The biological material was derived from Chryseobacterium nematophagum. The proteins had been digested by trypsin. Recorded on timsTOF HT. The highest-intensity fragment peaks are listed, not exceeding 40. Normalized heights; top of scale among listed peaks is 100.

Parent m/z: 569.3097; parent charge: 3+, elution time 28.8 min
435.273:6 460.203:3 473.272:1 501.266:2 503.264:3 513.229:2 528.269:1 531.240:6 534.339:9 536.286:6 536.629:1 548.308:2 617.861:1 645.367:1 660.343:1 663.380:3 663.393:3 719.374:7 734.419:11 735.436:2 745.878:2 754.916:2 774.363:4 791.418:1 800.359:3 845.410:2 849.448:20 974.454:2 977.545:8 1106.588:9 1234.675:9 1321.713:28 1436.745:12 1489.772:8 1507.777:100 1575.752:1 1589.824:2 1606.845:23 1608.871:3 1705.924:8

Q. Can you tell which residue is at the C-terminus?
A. Residue: arginine (R).

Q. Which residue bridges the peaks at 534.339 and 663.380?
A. Observed difference: 129.041. Matching residue: glutamate (E). Residue mass: 129.043.

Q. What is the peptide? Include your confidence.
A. VVADSKEKDAEVLFR
ID confidence: 0.99
Next best: nothing close

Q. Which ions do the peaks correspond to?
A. y3 435.273 | y4 534.339 | y5 663.380 | y6 734.419 | y7 849.448 | y8 977.545 | y9 1106.588 | y10 1234.675 | y11 1321.713 | y12 1436.745 | y13 1507.777 | y13^3 503.264 | y14 1606.845 | y14^3 536.286 | y5-H2O 645.367 | y13-H2O 1489.772 | y13-NH3^2 745.878 | y14-NH3 1589.824 | p 1705.924 | int. DSKE 460.203 | int. SKEK 473.272 | int. KEKD 501.266